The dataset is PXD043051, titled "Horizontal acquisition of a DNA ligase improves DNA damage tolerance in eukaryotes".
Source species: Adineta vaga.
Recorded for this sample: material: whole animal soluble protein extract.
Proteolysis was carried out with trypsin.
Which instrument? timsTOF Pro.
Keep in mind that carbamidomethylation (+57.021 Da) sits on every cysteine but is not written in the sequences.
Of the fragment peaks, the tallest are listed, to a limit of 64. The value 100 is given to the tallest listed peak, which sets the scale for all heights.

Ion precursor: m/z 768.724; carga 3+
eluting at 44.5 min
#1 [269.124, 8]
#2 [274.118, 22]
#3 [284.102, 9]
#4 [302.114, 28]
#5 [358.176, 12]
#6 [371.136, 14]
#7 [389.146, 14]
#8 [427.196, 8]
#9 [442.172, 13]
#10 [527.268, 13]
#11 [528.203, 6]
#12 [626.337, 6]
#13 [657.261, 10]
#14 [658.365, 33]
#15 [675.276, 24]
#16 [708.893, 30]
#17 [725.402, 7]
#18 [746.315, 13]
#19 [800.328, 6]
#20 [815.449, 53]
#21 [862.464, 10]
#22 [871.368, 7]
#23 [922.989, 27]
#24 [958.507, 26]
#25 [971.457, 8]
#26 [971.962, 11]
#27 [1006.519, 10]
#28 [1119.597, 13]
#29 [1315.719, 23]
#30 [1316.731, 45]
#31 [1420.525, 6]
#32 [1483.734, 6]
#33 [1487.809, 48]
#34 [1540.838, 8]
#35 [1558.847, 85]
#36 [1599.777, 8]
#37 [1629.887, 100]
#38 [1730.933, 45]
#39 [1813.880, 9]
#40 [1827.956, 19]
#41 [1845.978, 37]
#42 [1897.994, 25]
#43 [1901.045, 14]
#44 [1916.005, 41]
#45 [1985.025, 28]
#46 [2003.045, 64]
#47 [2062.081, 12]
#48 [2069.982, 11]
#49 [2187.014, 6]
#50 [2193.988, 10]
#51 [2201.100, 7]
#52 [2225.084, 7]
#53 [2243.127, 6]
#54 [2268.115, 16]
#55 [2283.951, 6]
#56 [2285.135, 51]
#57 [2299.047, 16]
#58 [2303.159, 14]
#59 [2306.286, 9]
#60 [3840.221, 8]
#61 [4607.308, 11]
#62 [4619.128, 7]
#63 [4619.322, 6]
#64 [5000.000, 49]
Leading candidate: DWSANTAAATPVLGSHVVHQSR, 0.99
Elemental formula: C99H154N32O32; Explained intensity: 67%; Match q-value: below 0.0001; Neutral mass: 2303.150 Da; Residues whose order the peaks leave open: D1-W2, P11-V12, G14-S15, H19-R22
Fragment matches:
m/z 1629.887: y(16)
m/z 1558.847: y(15)
m/z 2003.045: y(20)
m/z 815.449: y(16)^2
m/z 1487.809: y(14)
m/z 1730.933: y(17)
m/z 1916.005: y(19)
m/z 658.365: y(12)^2
m/z 708.893: y(13)^2
m/z 1985.025: y(20)-18
m/z 302.114: b(2)
m/z 922.989: y(18)^2
m/z 958.507: y(19)^2
m/z 1897.994: y(19)-18
m/z 675.276: b(6)
m/z 1315.719: y(12)
m/z 274.118: a(2)
m/z 1827.956: y(18)-17
m/z 371.136: b(3)-18
m/z 389.146: b(3)
m/z 442.172: b(4)-18
m/z 1119.597: y(10)
m/z 746.315: b(7)
m/z 527.268: y(4)
m/z 657.261: b(6)-18
m/z 1006.519: y(9)
m/z 862.464: y(7)
m/z 284.102: b(2)-18
m/z 1540.838: y(15)-18
m/z 725.402: y(6)
m/z 871.368: b(9)-17
m/z 626.337: y(5)
m/z 800.328: b(8)-17